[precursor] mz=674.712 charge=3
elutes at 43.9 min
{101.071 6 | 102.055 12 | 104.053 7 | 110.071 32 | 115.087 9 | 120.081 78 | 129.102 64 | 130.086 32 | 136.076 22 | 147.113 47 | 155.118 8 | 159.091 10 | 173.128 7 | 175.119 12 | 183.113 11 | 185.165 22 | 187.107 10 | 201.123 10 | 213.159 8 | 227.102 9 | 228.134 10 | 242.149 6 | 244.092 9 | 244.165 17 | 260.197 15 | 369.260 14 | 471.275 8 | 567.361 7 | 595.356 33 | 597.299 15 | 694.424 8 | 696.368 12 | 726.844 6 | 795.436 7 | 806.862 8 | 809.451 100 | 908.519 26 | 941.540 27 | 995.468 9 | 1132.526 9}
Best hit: LNGEIQALELPQK[Carbamidomethyl]AEALK, 0.35
Observed mass: 2021.114 Da
Explained peaks: 101.07 is immonium Q, 102.06 is immonium E, 129.10 is y1-H2O+, 130.09 is y1-NH3+, 147.11 is y1+, 228.13 is b2+, 260.20 is y2+, 471.28 is y8++, 941.54 is y8+

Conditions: Species in the dataset: Homo sapiens and Mycobacterium tuberculosis H37Rv. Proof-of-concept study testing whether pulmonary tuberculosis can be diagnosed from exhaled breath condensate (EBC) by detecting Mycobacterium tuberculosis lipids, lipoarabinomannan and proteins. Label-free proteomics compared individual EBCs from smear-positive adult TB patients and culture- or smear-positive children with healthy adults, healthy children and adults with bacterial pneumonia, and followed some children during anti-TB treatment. Protease for the digest: trypsin. Analysis was carried out on Q Exactive HF-X.